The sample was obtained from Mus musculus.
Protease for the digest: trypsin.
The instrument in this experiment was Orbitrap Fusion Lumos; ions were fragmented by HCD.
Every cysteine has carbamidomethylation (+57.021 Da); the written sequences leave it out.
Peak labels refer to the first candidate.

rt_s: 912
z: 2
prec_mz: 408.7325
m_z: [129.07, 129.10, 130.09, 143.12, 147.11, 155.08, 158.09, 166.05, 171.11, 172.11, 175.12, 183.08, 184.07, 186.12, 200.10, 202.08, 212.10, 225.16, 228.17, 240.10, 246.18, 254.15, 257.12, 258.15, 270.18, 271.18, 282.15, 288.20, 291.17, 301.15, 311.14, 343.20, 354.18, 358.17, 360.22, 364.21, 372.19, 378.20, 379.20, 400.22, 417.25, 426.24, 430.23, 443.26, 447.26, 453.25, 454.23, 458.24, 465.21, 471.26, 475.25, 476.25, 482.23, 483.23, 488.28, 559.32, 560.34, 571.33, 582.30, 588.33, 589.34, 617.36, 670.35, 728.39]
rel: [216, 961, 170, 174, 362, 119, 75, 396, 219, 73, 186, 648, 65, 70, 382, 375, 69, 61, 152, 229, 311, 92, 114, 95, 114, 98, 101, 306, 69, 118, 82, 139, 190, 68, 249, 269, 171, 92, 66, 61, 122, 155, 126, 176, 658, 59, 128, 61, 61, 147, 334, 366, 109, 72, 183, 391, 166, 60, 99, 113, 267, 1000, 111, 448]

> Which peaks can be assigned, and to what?
129.10 -> y1-H2O | 130.09 -> y1-NH3 | 143.12 -> int(GL-CO) | 147.11 -> y1 | 171.11 -> int(GL) | 172.11 -> a2 | 183.08 -> b2-NH3 | 184.07 -> int(SN-H2O) | 200.10 -> b2 | 202.08 -> int(SN) | 228.17 -> y2-H2O | 240.10 -> b3-NH3 | 246.18 -> y2 | 257.12 -> b3 | 258.15 -> int(GLS) | 301.15 -> int(SNV) | 343.20 -> y3-NH3 | 360.22 -> y3 | 364.21 -> y7-H2O²⁺ | 372.19 -> int(GLSN) | 400.22 -> p-NH3²⁺ | 430.23 -> y4-NH3 | 447.26 -> y4 | 560.34 -> y5 | 617.36 -> y6 | 670.35 -> b7 | 728.39 -> y7-NH3

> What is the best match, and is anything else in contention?
AQGLSNVK
Conf.: almost certain

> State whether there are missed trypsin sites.
No site was missed.